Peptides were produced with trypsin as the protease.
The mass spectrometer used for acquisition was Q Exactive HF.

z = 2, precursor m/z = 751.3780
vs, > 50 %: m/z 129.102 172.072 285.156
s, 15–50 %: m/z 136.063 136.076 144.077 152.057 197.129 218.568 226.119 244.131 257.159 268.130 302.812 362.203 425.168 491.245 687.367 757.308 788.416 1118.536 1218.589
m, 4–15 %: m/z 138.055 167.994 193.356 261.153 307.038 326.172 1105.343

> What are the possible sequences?
1. NGIVNTDTPVETNK (0.99)

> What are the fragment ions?
y2 = 261.153, y3 = 362.203, y4 = 491.245, y6 = 687.367, y7 = 788.416, y10 = 1118.536, b2 = 172.072, b3 = 285.156, y1-H2O = 129.102, y2-NH3 = 244.131, b3-NH3 = 268.130, a2 = 144.077, a3 = 257.159, int PV = 197.129, int PVE = 326.172